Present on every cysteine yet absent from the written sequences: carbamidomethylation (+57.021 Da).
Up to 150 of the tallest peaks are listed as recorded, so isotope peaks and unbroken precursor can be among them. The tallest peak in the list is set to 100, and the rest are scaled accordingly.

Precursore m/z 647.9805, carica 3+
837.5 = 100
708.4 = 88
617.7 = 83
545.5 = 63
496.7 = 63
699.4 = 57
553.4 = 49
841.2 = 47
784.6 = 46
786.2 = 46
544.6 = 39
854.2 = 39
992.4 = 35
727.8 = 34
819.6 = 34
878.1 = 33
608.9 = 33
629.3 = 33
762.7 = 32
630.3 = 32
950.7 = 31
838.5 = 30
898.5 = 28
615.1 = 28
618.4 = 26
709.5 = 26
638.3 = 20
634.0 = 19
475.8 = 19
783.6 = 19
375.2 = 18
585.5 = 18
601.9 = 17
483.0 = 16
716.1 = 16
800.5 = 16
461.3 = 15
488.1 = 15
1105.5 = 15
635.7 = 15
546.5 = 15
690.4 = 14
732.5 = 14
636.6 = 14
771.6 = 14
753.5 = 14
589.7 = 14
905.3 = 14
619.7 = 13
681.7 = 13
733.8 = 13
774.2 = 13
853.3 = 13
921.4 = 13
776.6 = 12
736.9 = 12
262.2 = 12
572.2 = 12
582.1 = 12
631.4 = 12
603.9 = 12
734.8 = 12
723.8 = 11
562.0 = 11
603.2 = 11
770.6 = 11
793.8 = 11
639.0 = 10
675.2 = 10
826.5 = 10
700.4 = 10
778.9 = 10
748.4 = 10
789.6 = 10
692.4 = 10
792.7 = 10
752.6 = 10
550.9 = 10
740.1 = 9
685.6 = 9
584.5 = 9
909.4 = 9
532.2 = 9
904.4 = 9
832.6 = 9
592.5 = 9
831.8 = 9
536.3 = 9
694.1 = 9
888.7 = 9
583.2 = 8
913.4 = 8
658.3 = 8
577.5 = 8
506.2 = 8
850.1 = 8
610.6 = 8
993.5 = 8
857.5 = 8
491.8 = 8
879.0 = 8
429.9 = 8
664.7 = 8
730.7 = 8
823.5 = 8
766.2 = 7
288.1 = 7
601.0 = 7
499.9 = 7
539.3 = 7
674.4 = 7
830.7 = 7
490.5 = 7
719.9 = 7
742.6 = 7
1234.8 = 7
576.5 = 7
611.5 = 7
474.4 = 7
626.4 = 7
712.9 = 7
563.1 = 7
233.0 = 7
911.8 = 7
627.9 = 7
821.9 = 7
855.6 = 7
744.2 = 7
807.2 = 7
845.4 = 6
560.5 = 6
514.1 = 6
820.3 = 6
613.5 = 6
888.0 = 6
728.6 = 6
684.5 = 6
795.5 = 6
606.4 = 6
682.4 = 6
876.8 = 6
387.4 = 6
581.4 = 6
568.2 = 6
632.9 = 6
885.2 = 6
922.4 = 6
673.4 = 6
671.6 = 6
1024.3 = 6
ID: DNFKSAEEALEYGLIDK
Reliability: 99%
Could also be: none close
Elemental formula: C86H132N20O31 | Mass error: -8.8 ppm | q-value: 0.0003 | Protein match: ATP-dependent Clp protease proteolytic subunit (clpP, P80244) | Residues: 172-188
Fragment assignments: 262.2 (y2), 375.2 (y3), 461.3 (b8^2), 475.8 (y8^2), 496.7 (b9^2), 545.5 (y5), 546.5 (y5 iso1), 553.4 (b10^2), 608.9 (b11-H2O^2), 617.7 (b11^2), 690.4 (y6-H2O or b12-H2O^2), 699.4 (b12^2), 708.4 (y6), 709.5 (y6 iso1), 727.8 (b13^2), 783.6 (y14^2), 784.6 (b14^2), 837.5 (y7), 838.5 (y7 iso1), 841.2 (b15^2), 898.5 (b16^2), 921.4 (b8), 922.4 (b8 iso1), 950.7 (y8), 992.4 (b9), 993.5 (b9 iso1), 1105.5 (b10)

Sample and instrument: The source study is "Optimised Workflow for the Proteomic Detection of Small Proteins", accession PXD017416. This sample is of Bacillus subtilis subsp. subtilis str. 168 origin. Recorded for this sample: strain: 168 trp+; material: cells (intracellular proteins); extract: Arg-C digest; method: LTQ Orbitrap Elite, CID. Note that fragmentation was by CID. Fragment masses are of low resolution, good to about 0.5 m/z.